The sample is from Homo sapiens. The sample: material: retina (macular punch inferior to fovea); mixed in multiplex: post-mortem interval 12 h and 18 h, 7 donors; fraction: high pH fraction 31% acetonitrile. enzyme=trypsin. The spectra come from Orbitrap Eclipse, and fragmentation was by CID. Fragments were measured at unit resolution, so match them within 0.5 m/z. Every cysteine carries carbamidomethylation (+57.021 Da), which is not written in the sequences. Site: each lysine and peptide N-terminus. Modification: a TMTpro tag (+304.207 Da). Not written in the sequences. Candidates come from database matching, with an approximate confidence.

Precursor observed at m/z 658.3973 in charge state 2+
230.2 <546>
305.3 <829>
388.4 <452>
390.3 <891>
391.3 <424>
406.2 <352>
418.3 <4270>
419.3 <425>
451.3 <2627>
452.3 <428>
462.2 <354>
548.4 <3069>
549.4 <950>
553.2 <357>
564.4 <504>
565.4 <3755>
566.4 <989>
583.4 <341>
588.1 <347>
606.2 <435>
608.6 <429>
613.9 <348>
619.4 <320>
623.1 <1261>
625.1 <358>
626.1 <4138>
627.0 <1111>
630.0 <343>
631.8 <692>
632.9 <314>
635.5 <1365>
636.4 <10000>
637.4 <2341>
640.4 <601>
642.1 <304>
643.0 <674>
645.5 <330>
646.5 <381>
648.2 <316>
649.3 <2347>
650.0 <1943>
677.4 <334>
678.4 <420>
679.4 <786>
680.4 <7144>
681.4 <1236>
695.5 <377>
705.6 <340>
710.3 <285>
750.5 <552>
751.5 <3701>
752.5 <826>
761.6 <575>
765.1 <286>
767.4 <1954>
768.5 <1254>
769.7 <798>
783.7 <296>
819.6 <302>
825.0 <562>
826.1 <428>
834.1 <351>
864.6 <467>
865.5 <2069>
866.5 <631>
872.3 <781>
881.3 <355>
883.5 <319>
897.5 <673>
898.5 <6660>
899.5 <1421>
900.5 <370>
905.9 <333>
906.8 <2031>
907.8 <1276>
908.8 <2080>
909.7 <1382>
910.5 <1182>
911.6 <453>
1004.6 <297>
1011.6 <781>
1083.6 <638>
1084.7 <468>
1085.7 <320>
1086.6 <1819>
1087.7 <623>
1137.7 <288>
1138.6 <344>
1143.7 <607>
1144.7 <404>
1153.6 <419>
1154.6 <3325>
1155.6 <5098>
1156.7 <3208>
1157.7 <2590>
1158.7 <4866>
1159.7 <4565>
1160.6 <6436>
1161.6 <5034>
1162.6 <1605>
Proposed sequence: IFAGGDK
Certainty: firm
Mods: only the fixed ones
Formula: C48[13C]14H100N10[15N]4O16
Theoretical neutral mass: 1314.7793 Da
Precursor error: +0.6 ppm
Matched intensity: 36%
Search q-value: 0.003
Protein: Neuronal growth regulator 1 (NEGR1, Q7Z3B1)
Protein's organism: Homo sapiens
Measured neutral mass: 1314.780 Da
Termini: one end was not made by the enzyme
Order taken from the database: none
Ion assignments: a1 = 390.3, b1 = 418.3, b1+i = 419.3, y1 = 451.3, y1+i = 452.3, b2 = 565.4, b3 = 636.4, b3+i = 637.4, p-18^2 = 649.3, y4 = 680.4, y4+i = 681.4, b5 = 750.5, y5 = 751.5, y5+i = 752.5, b6 = 865.5, b6+i = 866.5, y6 = 898.5, y6+i = 899.5